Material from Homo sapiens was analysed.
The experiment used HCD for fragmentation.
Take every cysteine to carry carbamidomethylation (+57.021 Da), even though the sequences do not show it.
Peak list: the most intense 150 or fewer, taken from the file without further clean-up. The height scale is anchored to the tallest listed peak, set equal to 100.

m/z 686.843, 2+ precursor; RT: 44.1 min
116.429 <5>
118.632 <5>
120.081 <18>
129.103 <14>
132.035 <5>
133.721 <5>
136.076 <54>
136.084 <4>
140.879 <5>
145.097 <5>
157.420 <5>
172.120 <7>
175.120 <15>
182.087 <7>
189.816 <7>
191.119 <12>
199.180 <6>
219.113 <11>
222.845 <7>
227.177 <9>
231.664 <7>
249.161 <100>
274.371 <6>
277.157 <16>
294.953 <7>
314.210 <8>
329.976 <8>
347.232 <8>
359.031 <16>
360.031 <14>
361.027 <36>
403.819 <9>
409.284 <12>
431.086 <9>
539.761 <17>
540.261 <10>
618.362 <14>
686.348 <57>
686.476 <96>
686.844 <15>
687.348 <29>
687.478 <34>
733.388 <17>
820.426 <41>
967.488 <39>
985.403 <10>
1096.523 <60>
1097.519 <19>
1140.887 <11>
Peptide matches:
  YIEFSDKESVR | 99%
Molecular formula: C61H93N15O21
Share of listed intensity explained: 47%
Bonds covered: 6 of 10
Protein's organism: Homo sapiens
Ion assignments: 175.120 = y1, 618.362 = y5, 733.388 = y6, 820.426 = y7, 967.488 = y8, 1096.523 = y9, 277.157 = b2, 539.761 = y9-H2O(2+), 249.161 = a2, 686.844 = precursor(2+), 120.081 = imm F, 136.076 = imm Y, 540.261 = y9-H2O(2+) 13C, 1097.519 = y9 13C